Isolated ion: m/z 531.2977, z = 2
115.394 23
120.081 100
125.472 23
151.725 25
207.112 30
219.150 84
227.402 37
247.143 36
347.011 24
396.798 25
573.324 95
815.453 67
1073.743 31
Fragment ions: 573.324: y5+ | 815.453: y7+ | 247.143: b2+ | 219.150: a2+ | 120.081: immonium F
Match: FVLEPSIEK
Reliability: probable
PTMs: none | Elemental formula: C50H80N10O15 | Theoretical neutral mass: 1060.5805 Da | Explained intensity: 64% | Cleavages seen: 2 of 8 | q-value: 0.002 | Protein match: Ribitol-5-phosphate cytidylyltransferase (tarI, Q04K52) | Position in protein: 40-48 | Residues the ladder does not order: F1-V2, L3-E4, P5-K9

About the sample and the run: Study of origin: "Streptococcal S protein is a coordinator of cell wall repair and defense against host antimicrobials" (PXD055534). Species: Streptococcus pneumoniae D39. Recorded for this sample: strain: D39; material: cell lysate; medium: C+Y medium; time: exponential phase (OD600 0.2); extract: GFP-Trap pull-down. The enzyme used for digestion was trypsin. Tandem mass spectra were obtained on Orbitrap Exploris 480.